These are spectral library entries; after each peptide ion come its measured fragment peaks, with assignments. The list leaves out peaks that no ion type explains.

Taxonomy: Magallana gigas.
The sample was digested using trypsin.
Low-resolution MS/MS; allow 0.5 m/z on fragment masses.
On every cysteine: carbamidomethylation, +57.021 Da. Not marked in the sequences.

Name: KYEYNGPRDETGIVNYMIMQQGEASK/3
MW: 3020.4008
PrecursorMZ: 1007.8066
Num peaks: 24
491.32 26 y5
619.43 23 y6
730.37 23 y7-17
747.37 23 y7
762.50 45 b13^2+
812.10 100 b14^2+
844.52 26 b21^3+
869.21 64 b15^2+
878.46 84 y8
879.38 31 y8 isotope
950.62 79 b16^2+
1016.18 38 b17^2+
1072.62 92 b18^2+
1122.52 74 y10
1138.14 66 b19^2+
1162.82 32 y21^2+
1257.57 23 b21-17^2+ or b21-18^2+
1285.71 32 y11
1286.67 29 y11 isotope
1294.87 34 b22^2+
1359.33 46 b23^2+
1399.57 55 y12
1400.68 36 y12 isotope
1447.14 35 y25^2+
Estimated confidence: secure

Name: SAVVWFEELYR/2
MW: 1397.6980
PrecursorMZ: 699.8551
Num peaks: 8
338.29 22 y2
571.37 17 y8^2+
672.36 27 b6-18
690.24 100 b6
856.42 46 y6
1042.46 70 y7
1061.53 22 b9
1141.51 23 y8
Estimated confidence: secure

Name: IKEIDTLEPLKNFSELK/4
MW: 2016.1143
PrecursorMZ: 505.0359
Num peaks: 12
260.34 3 y2
359.37 20 y9^3+
462.96 21 b8-18^2+
471.95 21 b8^2+
476.31 7 y4
484.29 4 b4
538.49 100 y9^2+
594.01 15 y10-18^2+
599.37 3 b5
603.03 36 y10^2+
700.39 7 b6
813.49 3 b7
Estimated confidence: secure